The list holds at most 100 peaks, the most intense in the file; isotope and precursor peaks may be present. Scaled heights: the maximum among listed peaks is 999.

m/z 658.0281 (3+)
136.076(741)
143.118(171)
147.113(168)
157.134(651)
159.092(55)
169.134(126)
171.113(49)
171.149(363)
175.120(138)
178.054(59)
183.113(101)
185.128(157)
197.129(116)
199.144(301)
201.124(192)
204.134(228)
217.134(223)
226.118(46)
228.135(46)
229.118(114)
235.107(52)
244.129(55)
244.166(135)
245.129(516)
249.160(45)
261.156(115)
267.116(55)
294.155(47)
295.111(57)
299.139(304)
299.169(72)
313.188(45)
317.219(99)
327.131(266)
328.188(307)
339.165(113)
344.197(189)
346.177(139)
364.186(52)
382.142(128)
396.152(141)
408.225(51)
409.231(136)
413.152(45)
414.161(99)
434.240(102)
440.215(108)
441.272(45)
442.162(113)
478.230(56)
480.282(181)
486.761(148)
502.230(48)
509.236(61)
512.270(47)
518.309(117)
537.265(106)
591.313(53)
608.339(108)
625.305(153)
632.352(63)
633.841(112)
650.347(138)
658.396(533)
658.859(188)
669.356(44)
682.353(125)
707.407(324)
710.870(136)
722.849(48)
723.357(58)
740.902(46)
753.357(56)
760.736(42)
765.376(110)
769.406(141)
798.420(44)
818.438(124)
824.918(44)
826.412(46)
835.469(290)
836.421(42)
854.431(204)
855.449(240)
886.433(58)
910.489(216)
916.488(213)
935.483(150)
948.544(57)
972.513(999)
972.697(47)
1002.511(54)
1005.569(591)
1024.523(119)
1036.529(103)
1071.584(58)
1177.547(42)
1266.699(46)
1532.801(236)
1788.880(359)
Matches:
#1 VVELPNDSIGIQVQYLGK [firm, 99%]
Elemental formula: C89H146N22O28
Theoretical neutral mass: 1971.0677 Da
Precursor mass error: -2.6 ppm
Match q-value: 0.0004
Protein: Uncharacterized protein (NEMVEDRAFT_v1g233881, A7RFJ9)
Protein positions: 91-108
Species: Nematostella vectensis
Observed mass: 1971.062 Da
Order taken from the database: P5-S8
Explained peaks: 136.076 imm(Y) | 147.113 y1 | 171.149 a2 | 199.144 b2 | 204.134 y2 | 299.169 int GIQ | 317.219 y3 | 327.131 int PND | 328.188 b3 | 414.161 int PNDS | 440.215 int LPND | 441.272 b4 | 480.282 y4 | 591.313 y5-NH3 | 608.339 y5 | 707.407 y6 | 818.438 y7-NH3 | 835.469 y7 | 836.421 b8-H2O | 854.431 b8 | 948.544 y8 | 1005.569 y9 | 1024.523 b10

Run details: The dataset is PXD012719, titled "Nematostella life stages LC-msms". Organism(s): Nematostella vectensis. Protease used: trypsin. Acquired on Q Exactive. Where isotope peaks gave a fragment's charge, it was converted to its singly charged m/z.